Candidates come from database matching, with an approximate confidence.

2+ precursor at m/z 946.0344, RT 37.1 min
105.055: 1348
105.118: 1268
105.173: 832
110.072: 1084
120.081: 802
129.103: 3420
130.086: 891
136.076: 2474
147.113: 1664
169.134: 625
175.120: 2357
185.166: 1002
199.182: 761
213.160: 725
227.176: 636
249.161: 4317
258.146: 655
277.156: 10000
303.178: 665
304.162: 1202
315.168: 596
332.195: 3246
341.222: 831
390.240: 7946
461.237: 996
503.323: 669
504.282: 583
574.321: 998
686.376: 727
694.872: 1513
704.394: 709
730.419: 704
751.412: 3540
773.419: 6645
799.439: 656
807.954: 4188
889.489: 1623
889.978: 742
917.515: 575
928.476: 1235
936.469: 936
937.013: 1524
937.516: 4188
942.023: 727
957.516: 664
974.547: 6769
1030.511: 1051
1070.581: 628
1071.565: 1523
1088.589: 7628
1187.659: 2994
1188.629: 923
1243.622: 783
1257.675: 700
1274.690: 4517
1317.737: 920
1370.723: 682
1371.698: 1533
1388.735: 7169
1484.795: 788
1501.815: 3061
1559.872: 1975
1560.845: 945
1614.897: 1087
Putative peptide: LYLLNSVNPFRLEGQK
Posterior probability: 99%
Formula: C87H139N23O24 | Mass error: +9.5 ppm | Intensity explained: 79% | Cleavages seen: 13 of 15 | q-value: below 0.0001 | Taxon: Methanococcus maripaludis | Observed mass: 1890.054 Da | Order not fixed by the main ion series: P9-F10, G14-Q15
Peak labels:
ion	m/z
b2	277.156
b3	390.240
y9	1088.589
y12	1388.735
y8	974.547
y11	1274.690
a2	249.161
y14^2+	807.954
precursor-NH3^2+	937.516
y13^2+	751.412
y1-H2O	129.103
y3	332.195
y13	1501.815
y10	1187.659
immonium Y	136.076
b13	1559.872
y1	147.113
y15^2+	889.489
y12-NH3	1371.698
y9-NH3	1071.565
y12^2+	694.872
y14	1614.897
y5	574.321
y4	461.237
b11	1317.737
y1-NH3	130.086
internal LLN	341.222
immonium F	120.081
y13-NH3	1484.795
internal LL-CO	199.182
b6	704.394
y6	730.419
y11-NH3	1257.675
y12-H2O	1370.723
b4	503.323
y8-NH3	957.516
y14-NH3^2+	799.439
y2-NH3	258.146
internal LL	227.176
y9-H2O	1070.581
y3-NH3	315.168
internal YLLN	504.282
b8	917.515

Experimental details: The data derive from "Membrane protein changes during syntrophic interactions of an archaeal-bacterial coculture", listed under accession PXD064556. Organisms in this study: Nitratidesulfovibrio vulgaris str. Hildenborough and Methanococcus maripaludis S2. Experimental condition: material: whole cells; medium: CCMA medium, anaerobic, 37 °C; time: stationary phase. For digestion, trypsin was used. Acquisition details: instrument Orbitrap Exploris 480, fragmentation HCD.